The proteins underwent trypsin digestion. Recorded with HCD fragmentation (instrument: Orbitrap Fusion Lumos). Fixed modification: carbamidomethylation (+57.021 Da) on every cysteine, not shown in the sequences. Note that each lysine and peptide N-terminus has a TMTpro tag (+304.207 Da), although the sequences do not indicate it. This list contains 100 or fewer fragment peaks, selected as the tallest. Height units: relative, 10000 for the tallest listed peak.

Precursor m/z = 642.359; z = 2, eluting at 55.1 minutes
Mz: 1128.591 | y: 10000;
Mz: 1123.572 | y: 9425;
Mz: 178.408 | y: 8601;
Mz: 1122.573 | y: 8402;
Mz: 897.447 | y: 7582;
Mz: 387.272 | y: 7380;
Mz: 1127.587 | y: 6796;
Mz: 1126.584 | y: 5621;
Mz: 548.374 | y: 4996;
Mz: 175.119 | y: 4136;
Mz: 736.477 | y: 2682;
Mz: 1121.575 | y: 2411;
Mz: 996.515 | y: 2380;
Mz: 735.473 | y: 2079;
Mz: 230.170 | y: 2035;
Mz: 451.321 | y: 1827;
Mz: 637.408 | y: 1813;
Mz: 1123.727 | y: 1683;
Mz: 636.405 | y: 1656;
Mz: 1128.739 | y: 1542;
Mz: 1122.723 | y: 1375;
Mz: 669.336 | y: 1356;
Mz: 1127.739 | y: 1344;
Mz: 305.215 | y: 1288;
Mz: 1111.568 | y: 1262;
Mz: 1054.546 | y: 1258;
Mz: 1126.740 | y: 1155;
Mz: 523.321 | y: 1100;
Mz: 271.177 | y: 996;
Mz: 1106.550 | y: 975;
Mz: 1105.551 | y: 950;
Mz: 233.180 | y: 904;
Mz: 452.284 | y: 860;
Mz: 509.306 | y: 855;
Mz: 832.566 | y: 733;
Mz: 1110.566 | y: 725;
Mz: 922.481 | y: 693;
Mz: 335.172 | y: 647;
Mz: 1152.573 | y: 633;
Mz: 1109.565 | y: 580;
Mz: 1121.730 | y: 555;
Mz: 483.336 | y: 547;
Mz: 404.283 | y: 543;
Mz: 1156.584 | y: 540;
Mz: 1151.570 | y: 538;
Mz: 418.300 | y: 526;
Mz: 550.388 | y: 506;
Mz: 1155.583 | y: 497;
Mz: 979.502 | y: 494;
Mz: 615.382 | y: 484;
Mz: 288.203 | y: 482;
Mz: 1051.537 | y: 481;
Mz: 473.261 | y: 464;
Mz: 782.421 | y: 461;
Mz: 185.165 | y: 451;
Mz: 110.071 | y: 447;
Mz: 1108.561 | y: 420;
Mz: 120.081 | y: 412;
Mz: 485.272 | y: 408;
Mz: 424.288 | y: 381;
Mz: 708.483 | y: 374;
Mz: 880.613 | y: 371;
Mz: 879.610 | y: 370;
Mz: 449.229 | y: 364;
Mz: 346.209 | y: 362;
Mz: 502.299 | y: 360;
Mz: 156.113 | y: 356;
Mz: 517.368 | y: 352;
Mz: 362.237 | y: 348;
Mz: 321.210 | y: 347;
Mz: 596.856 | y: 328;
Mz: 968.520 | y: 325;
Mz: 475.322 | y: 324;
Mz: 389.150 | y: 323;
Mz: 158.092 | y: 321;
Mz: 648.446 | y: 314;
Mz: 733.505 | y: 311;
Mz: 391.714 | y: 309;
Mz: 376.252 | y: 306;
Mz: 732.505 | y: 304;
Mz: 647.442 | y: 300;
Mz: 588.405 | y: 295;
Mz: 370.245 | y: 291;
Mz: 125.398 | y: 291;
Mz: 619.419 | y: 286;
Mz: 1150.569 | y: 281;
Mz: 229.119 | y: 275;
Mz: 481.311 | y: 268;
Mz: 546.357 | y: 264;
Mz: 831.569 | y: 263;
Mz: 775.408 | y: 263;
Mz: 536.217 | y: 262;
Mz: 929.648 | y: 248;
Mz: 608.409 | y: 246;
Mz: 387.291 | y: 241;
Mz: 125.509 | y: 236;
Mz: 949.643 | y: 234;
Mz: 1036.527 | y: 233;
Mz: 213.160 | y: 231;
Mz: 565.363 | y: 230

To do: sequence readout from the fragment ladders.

Converting the precursor at m/z 642.359 (2+) to neutral mass gives 1282.703 Da.

Take water plus a proton (19.018) as the start and read the y series from the C-terminus:
y1 175.119: +156.101 = R
y2 288.203: +113.084 = L/I
y3 387.272: +99.069 = V
y4 502.299: +115.027 = D
y5 615.382: +113.083 = L/I
y6 775.408: +160.026 = C(+57.02)
y7 922.481: +147.073 = F
The whole peptide (MH+) lies 361.23 above the last y ion, matching G with the terminal +304.21

b-ion series, N-terminus onward, starting at 1.007 (a proton):
b1 362.237: +361.230 = G with the terminal +304.21
b2 509.306: +147.069 = F
b3 669.336: +160.030 = C(+57.02)
b4 782.421: +113.085 = L/I
b5 897.447: +115.026 = D
b6 996.515: +99.068 = V
Remaining mass between the last b ion and MH+ - H2O: 269.19 = possibly L/I + R

Answer: the peptide is GFCLDVIR, with calculated mass 1282.703 Da. The masses do not tell L from I, so that choice is not read from the ladders.

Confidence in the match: confident
Assignments: 120.081 is imm(F), 158.092 is y1-NH3, 175.119 is y1, 271.177 is y2-NH3, 288.203 is y2, 305.215 is intact tag, 362.237 is b1, 370.245 is y3-NH3, 387.272 is y3, 389.150 is int(CLD), 481.311 is a2, 485.272 is y4-NH3, 502.299 is y4, 509.306 is b2, 536.217 is int(FCLD), 615.382 is y5, 669.336 is b3, 775.408 is y6, 782.421 is b4, 897.447 is b5, 922.481 is y7, 968.520 is a6, 996.515 is b6